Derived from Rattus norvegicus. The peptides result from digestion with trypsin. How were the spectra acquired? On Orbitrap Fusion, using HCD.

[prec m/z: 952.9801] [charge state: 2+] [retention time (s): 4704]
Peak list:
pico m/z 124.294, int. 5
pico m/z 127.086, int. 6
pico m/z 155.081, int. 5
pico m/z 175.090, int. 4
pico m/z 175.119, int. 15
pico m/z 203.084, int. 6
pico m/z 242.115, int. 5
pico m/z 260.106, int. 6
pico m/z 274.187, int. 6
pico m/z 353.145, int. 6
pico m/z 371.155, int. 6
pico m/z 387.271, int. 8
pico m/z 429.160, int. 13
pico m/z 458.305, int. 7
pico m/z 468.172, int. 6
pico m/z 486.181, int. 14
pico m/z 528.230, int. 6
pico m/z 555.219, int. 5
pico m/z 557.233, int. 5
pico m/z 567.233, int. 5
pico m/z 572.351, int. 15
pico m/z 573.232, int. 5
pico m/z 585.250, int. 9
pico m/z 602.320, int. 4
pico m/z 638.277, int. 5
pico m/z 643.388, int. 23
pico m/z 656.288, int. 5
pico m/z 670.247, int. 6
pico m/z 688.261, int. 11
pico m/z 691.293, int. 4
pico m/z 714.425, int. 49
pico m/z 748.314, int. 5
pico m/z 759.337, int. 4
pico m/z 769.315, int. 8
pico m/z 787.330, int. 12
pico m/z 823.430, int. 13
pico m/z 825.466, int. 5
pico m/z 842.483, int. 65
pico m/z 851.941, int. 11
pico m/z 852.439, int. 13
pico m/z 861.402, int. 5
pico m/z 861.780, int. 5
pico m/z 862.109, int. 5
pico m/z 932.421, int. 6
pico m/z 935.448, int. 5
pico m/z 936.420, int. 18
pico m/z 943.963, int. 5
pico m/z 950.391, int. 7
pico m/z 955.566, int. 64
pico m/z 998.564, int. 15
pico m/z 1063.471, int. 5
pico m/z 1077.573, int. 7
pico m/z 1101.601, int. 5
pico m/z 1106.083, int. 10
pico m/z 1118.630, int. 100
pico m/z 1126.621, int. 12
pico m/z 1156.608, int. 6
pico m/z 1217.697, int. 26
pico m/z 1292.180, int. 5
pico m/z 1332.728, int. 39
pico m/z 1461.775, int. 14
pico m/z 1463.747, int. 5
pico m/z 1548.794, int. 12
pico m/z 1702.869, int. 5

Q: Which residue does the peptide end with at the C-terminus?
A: Arginine, written R.

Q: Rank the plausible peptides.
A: MAGPSEDVYLQAANALVR [firm, 99%]

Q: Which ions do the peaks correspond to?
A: 175.119 [y1 +R], 274.187 [y2 +V], 387.271 [y3 +L], 458.305 [y4 +A], 572.351 [y5 +N], 643.388 [y6 +A], 714.425 [y7 +A], 842.483 [y8 +Q], 955.566 [y9 +L], 1118.630 [y10 +Y], 1217.697 [y11 +V], 1332.728 [y12 +D], 1461.775 [y13 +E], 1548.794 [y14 +S], 823.430 [y15^2 +P], 1702.869 [y16 +G], 851.941 [y16^2], 203.084 [b2 +MA], 260.106 [b3 +G], 573.232 [b6 +PSE], 688.261 [b7 +D], 787.330 [b8 +V], 950.391 [b9 +Y], 1063.471 [b10 +L], 1101.601 [y10-17], 555.219 [b6-18], 670.247 [b7-18], 769.315 [b8-18], 175.090 [a2], 759.337 [a8], 127.086 [int GP-28], 155.081 [int GP], 242.115 [int GPS], 371.155 [int GPSE], 429.160 [int PSED], 528.230 [int PSEDV], 691.293 [int PSEDVY], 852.439 [y16^2 M+1]

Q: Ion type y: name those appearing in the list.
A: y1, y2, y3, y4, y5, y6, y7, y8, y9, y10, y11, y12, y13, y14, y15 and y16.

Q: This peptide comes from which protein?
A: Collagen alpha-3(VI) chain (Col6a3, A0A8I6AHL9), residues 751 to 768 (shared; other genes: 1).